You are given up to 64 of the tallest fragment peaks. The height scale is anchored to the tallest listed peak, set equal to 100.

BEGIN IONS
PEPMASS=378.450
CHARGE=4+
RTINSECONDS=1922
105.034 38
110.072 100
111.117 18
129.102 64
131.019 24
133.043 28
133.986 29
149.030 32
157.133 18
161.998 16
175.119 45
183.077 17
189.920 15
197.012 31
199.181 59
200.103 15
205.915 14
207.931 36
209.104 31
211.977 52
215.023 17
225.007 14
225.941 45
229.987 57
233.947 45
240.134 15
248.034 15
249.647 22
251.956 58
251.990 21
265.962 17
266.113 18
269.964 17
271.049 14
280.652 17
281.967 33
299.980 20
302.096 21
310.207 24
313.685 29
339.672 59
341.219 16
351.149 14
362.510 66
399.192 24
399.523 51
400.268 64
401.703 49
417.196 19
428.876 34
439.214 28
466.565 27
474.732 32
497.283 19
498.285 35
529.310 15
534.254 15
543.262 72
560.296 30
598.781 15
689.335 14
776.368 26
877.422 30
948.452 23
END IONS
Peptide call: LLAQHATSEC(+57.02)PKR [99%]
Modified residues: carbamidomethylation on C10 | Monoisotopic mass: 1509.7722 Da | Intensity explained: 37% | Backbone bonds with an ion: 10 of 12 | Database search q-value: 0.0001 | Species: Mus musculus | Order not fixed by the main ion series: A3-Q4, P11-K12
Interpreted peaks: H immonium 110.07; C(cam) immonium 133.04; y1 175.12; a2 199.18; y4++ 280.65; y9+++ 362.51; y3 400.27; y11+++ 428.88; y7++ 439.21; y12+++ 466.57; y8++ 474.73; y9-H2O++ 534.25; y9++ 543.26; y4 560.30; y10-NH3++ 598.78; y5 689.34; y6 776.37; y7 877.42; y8 948.45

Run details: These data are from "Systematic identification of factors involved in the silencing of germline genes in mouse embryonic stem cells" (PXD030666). The specimen is from Mus musculus. Experimental condition: material: embryonic stem cells; genotype: Usp7 knockout; treatment: anti-USP7 immunoprecipitation; extract: USP7 immunoprecipitate. Digestion was done with trypsin. The experiment used Q Exactive Plus as its mass spectrometer.